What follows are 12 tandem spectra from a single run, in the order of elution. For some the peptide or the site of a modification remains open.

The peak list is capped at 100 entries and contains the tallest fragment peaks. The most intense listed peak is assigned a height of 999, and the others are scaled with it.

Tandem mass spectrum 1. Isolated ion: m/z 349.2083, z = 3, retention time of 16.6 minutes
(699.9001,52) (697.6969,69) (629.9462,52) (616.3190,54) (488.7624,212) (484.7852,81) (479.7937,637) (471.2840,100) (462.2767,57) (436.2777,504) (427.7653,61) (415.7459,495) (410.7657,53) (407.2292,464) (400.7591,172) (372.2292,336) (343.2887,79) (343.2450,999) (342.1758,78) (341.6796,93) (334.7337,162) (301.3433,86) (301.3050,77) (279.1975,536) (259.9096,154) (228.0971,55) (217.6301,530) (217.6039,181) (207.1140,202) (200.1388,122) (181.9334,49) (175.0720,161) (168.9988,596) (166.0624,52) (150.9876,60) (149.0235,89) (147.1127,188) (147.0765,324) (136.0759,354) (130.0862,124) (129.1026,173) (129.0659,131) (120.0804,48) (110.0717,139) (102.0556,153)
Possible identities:
  SSADLRIRK [probable]
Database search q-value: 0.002
Fragment annotation: 129.10 (y(1)-H2O), 130.09 (y(1)-NH3), 147.08 (a(2)), 147.11 (y(1)), 175.07 (b(2)), 200.14 (y(3)-NH3^2), 228.10 (b(3)-H2O), 334.73 (y(5)-NH3^2), 343.25 (y(5)^2), 400.76 (y(6)^2), 427.77 (y(7)-NH3^2), 436.28 (y(7)^2), 471.28 (y(8)-NH3^2), 479.79 (y(8)^2)

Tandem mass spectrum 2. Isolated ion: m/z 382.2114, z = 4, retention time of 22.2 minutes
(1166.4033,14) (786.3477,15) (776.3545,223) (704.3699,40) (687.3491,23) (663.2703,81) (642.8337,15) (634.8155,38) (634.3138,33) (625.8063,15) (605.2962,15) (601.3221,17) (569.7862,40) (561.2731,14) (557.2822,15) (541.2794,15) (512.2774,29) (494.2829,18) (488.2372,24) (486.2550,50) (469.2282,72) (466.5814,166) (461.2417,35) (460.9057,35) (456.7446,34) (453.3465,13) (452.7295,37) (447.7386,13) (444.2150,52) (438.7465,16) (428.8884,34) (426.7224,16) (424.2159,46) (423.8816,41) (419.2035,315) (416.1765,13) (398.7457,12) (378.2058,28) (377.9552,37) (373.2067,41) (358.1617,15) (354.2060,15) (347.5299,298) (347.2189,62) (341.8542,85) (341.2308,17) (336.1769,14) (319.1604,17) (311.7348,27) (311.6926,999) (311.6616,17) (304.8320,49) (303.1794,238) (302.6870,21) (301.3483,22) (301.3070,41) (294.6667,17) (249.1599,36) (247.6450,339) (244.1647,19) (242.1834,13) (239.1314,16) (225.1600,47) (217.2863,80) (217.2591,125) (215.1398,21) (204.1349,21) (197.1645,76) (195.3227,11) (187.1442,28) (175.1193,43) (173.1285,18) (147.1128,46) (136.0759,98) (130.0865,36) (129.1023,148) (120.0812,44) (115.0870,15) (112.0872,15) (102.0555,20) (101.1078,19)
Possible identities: no reliable match

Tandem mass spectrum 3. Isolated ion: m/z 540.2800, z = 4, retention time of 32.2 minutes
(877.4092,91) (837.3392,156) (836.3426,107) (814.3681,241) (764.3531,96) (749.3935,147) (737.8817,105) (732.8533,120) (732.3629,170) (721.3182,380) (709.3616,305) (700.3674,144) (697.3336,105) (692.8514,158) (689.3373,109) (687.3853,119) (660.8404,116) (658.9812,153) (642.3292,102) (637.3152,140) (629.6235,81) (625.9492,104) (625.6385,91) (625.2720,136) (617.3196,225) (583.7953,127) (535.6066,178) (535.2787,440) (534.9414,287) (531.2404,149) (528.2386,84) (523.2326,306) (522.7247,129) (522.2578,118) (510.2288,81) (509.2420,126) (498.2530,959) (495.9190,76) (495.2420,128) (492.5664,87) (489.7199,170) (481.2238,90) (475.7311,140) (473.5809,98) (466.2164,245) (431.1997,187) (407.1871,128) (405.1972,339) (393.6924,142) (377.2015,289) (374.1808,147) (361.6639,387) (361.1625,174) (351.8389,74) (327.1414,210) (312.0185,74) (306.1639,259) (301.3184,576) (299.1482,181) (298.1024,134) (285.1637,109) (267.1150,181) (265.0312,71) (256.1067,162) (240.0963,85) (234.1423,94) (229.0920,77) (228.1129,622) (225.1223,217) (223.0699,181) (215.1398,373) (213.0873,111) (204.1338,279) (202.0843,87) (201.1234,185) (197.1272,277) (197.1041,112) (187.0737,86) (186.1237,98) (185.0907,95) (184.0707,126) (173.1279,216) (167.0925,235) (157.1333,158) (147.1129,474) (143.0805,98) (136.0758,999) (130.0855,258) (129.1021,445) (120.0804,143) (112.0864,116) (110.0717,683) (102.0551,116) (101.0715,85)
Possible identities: unassigned

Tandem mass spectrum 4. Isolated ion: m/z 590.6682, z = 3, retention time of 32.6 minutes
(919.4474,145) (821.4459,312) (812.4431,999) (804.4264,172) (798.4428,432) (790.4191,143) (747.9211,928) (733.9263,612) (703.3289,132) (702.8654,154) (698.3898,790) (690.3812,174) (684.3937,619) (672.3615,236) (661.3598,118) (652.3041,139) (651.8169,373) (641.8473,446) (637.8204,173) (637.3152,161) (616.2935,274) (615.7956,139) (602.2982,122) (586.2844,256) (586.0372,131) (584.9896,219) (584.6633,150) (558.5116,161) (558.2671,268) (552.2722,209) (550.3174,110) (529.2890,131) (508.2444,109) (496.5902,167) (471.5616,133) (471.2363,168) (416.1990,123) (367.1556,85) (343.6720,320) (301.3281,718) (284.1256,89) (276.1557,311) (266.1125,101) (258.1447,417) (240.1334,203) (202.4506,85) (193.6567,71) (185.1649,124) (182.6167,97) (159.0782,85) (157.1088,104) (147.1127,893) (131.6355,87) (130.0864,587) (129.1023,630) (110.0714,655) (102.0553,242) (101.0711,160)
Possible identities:
  RLVSSETQRPQLVEK [probable]
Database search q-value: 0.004 | Species: Mus musculus
Fragment annotation: 101.07 (imm Q), 102.06 (imm E), 129.10 (y(1)-H2O), 130.09 (y(1)-NH3), 147.11 (y(1)), 258.14 (y(2)-H2O), 276.16 (y(2)), 529.29 (b(9)^2), 584.66 (prec-H2O^3), 584.99 (prec-NH3^3), 641.85 (b(11)^2), 672.36 (b(6)), 698.39 (b(12)^2), 747.92 (b(13)^2), 798.44 (y(14)-H2O^2), 812.44 (b(14)^2)

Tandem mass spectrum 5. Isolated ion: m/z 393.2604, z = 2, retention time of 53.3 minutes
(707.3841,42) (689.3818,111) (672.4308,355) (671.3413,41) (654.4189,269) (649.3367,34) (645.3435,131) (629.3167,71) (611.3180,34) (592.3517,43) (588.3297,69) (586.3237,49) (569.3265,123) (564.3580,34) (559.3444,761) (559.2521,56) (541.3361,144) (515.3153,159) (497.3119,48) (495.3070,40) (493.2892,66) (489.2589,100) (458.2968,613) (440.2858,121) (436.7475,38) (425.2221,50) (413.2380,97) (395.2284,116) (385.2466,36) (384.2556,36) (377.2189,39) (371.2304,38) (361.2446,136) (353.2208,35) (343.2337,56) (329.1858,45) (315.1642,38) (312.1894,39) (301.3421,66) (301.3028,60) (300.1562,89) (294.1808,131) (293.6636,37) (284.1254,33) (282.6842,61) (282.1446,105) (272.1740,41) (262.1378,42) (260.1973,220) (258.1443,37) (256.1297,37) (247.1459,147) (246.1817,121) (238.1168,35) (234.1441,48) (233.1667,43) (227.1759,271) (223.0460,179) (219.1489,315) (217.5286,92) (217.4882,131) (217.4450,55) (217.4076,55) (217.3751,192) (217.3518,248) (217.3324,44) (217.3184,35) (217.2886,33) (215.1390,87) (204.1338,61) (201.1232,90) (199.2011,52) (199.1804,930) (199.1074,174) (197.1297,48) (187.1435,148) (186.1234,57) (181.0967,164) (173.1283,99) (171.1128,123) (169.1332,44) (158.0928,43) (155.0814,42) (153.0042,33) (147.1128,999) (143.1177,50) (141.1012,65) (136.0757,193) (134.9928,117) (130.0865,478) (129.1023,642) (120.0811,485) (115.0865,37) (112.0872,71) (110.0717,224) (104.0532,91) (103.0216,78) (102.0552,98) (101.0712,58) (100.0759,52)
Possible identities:
  LLTPTLK [favoured]
  ILTPTLK [outside chance]
Fragment annotation, taking the likeliest candidate: 129.10 (y(1)-H2O), 130.09 (y(1)-NH3), 147.11 (y(1)), 171.11 (int. TP-CO), 181.10 (int. TP-H2O), 187.14 (int. LT-CO), 197.13 (int. LT-H2O), 199.11 (int. TP), 199.18 (a(2)), 215.14 (int. LT), 227.18 (b(2)), 260.20 (y(2)), 282.14 (int. TPT-H2O), 294.18 (int. LTP-H2O), 300.16 (int. TPT), 312.19 (int. LTP), 343.23 (y(3)-H2O), 361.24 (y(3)), 384.26 (prec-H2O^2), 413.24 (int. LTPT), 440.29 (y(4)-H2O), 458.30 (y(4)), 541.34 (y(5)-H2O), 559.34 (y(5)), 654.42 (y(6)-H2O), 672.43 (y(6))

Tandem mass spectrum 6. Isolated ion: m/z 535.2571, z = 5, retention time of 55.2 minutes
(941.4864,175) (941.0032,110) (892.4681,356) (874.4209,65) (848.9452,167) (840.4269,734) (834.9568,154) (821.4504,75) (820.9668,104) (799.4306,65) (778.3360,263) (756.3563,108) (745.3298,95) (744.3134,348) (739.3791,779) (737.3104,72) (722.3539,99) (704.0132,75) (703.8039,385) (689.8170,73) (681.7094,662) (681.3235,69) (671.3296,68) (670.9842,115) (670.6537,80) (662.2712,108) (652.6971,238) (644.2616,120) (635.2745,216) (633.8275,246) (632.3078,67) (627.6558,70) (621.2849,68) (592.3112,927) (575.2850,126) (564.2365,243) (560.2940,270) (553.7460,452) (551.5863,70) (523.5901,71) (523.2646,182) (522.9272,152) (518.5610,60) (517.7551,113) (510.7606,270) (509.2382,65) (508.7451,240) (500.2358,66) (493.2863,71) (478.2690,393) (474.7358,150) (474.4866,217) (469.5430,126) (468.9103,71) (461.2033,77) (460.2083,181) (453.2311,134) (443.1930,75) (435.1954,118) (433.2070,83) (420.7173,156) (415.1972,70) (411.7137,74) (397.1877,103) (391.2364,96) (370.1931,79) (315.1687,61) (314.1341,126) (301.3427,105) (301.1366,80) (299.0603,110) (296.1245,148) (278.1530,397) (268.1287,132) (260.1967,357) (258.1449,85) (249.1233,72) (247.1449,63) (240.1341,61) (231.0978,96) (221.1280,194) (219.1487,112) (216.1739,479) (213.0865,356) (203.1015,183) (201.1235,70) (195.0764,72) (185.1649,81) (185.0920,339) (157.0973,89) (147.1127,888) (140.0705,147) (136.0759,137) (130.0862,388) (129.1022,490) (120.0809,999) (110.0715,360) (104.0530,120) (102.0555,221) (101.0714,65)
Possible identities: none found

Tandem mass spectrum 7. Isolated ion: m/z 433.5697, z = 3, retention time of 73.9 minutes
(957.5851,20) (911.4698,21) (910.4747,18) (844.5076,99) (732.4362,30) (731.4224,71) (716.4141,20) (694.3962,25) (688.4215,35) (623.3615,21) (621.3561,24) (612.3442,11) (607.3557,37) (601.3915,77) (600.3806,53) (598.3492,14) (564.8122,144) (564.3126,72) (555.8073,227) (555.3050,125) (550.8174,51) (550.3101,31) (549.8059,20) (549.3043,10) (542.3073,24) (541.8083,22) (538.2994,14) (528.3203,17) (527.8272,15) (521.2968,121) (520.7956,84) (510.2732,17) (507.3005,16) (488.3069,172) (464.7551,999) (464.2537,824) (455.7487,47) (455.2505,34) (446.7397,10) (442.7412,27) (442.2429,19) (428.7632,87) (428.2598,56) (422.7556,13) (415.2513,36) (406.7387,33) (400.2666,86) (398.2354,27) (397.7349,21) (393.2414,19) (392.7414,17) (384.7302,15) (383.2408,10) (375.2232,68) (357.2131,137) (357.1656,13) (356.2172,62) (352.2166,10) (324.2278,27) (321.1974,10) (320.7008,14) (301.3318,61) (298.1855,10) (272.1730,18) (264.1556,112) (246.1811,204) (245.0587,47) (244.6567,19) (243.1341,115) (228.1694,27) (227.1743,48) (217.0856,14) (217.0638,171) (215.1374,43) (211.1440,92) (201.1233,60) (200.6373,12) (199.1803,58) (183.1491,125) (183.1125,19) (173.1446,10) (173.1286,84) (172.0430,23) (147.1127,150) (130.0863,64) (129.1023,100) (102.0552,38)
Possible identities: not identified

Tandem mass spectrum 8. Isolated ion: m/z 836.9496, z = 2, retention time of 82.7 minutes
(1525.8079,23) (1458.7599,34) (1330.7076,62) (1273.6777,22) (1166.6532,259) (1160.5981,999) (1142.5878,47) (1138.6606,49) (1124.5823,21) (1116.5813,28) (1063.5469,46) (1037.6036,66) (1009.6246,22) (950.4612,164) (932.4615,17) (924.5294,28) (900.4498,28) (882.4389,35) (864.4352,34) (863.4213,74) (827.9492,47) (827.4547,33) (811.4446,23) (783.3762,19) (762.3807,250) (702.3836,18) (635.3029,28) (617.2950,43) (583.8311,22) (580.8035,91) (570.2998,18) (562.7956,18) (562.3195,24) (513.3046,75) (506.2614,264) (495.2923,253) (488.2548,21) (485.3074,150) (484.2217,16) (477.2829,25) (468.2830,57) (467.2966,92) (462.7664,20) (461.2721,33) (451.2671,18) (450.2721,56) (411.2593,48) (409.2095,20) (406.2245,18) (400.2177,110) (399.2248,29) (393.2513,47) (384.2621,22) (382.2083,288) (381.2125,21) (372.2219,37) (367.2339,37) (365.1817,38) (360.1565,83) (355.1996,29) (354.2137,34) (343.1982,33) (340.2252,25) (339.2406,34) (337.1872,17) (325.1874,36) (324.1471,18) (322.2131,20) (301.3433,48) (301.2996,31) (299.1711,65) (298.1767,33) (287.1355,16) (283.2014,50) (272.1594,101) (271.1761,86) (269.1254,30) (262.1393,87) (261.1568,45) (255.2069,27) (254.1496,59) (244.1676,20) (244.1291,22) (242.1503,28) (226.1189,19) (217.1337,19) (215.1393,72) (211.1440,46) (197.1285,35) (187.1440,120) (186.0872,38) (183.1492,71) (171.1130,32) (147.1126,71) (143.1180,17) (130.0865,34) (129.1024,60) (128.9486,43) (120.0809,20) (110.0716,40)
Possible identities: unidentified

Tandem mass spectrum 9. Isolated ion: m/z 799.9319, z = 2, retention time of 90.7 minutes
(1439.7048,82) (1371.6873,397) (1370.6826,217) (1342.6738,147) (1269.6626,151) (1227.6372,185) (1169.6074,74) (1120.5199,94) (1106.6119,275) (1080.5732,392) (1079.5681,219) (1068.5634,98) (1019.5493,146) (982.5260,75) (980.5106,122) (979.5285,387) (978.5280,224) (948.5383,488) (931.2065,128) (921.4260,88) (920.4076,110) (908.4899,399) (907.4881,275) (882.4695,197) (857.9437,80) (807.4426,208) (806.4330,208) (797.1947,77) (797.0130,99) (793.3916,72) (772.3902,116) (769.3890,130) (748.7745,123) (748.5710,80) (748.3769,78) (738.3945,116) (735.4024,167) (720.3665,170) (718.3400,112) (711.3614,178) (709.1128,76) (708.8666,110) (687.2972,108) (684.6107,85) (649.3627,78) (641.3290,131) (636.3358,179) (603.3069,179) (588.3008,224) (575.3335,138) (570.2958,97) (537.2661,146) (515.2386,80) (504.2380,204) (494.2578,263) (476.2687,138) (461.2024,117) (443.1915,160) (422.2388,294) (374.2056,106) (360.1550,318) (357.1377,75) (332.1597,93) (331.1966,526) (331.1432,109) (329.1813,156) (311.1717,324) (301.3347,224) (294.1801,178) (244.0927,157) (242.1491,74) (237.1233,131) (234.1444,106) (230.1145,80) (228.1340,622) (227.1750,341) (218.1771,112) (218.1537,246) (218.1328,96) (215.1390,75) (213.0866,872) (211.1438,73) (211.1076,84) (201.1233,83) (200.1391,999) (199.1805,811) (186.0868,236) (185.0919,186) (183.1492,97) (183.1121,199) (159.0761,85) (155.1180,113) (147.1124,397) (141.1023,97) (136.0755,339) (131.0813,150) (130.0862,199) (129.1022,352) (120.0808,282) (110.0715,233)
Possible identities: unidentified
Some peaks fit a peptide that may have been co-isolated: SAPDFTATAVVDGAFK/2 at m/z 798.90, with 147.11 (y(1)), 159.08 (b(2)), 294.18 (y(2)), 422.24 (y(4)), 537.27 (y(5)), 636.34 (y(6)), 735.40 (y(7)), 907.49 (y(9)), 978.53 (y(10)), 1079.57 (y(11))

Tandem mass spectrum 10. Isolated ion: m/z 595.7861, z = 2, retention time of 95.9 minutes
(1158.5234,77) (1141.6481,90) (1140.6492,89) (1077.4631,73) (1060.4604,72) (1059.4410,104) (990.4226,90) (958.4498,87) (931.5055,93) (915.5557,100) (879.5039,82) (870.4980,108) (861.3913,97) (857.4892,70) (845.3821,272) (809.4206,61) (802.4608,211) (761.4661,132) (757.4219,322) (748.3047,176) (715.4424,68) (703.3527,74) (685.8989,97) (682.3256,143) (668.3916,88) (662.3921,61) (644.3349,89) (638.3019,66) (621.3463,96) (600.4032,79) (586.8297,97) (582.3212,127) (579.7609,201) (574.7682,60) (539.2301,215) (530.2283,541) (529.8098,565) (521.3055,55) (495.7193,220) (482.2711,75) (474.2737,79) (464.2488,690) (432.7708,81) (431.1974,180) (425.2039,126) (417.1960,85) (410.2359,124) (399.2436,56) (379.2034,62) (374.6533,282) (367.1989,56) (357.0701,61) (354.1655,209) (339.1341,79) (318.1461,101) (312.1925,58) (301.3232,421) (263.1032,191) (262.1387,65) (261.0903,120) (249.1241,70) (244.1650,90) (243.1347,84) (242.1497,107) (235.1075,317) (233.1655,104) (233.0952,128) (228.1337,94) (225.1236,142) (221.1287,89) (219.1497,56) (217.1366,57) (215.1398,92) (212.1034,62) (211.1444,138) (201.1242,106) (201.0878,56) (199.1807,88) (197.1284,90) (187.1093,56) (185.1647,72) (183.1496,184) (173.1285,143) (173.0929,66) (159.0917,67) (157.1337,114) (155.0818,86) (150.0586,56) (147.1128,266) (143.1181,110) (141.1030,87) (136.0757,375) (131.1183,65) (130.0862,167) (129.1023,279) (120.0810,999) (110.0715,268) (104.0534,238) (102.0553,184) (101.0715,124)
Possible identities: unknown
Some peaks fit a peptide that may have been co-isolated: HTHEGDALESVVFIYSMPGYK/4 at m/z 595.79, with 147.11 (y(1)), 367.20 (y(3)), 464.25 (y(4)), 682.33 (y(6)), 748.30 (b(7)), 845.38 (y(7)), 990.42 (b(9)), 1077.46 (b(10))

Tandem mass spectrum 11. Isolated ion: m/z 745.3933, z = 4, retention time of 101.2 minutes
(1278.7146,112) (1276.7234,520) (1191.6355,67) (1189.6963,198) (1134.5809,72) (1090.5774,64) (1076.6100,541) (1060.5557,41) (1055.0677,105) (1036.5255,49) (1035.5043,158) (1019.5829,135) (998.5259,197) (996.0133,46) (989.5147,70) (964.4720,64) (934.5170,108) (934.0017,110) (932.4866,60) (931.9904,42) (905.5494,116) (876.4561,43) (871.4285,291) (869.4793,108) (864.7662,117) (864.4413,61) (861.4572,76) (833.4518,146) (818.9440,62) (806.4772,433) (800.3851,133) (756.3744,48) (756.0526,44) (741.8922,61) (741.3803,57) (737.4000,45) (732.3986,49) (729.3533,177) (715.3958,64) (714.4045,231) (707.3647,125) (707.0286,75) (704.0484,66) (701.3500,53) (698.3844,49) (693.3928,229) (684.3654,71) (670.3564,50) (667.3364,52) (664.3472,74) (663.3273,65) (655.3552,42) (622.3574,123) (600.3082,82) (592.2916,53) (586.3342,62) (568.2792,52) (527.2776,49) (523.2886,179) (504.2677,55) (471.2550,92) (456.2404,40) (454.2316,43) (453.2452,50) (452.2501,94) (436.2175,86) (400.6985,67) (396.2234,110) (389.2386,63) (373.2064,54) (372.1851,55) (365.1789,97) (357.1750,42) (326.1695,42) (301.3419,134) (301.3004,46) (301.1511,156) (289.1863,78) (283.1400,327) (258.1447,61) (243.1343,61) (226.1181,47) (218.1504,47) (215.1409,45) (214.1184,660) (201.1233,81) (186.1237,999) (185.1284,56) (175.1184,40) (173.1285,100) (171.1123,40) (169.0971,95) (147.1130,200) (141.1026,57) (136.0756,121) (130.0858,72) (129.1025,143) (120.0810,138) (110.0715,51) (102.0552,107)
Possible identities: unidentified
Some peaks fit a peptide that may have been co-isolated: NVSLGNVLAVAYAAK/2 at m/z 745.42, with 147.11 (y(1)), 214.12 (b(2)), 218.15 (y(2)), 289.19 (y(3)), 301.15 (b(3)), 452.25 (y(4)), 471.26 (b(5)), 523.29 (y(5)), 622.36 (y(6)), 684.37 (b(7)), 693.39 (y(7)), 806.48 (y(8)), 905.55 (y(9)), 1019.58 (y(10)), 1076.61 (y(11)), 1189.70 (y(12)), 1276.72 (y(13))

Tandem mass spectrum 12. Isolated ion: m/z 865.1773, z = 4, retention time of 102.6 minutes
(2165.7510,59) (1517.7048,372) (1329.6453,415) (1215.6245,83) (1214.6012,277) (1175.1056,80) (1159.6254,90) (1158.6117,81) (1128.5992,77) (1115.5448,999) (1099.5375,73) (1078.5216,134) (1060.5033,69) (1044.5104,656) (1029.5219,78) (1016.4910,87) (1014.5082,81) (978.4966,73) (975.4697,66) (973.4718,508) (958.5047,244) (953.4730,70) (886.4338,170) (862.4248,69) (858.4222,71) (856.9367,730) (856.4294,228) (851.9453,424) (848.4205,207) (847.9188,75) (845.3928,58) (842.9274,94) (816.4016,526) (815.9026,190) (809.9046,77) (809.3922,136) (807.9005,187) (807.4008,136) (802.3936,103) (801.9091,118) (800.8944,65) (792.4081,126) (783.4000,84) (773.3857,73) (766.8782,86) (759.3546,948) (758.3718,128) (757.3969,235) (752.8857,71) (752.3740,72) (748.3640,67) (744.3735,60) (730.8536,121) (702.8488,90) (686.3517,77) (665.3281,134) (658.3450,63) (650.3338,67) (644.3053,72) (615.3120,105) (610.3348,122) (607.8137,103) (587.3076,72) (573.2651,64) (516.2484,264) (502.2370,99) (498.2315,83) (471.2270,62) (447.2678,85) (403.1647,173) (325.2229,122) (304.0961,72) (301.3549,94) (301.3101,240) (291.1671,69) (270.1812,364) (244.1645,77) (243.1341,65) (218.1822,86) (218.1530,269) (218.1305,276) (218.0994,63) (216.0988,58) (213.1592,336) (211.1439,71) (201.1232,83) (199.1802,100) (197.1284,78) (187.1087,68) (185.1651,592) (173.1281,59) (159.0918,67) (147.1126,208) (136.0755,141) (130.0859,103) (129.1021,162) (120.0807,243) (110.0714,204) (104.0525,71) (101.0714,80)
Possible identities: unassigned

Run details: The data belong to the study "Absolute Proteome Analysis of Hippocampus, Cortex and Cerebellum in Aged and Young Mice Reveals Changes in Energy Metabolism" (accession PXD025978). The material is from Mus musculus. Sample details: strain: C57BL/10J; extract: SDS lysate, MED FASP LysC and trypsin digest. Cleavage enzyme: trypsin. Run on Q Exactive HF, fragmented with HCD.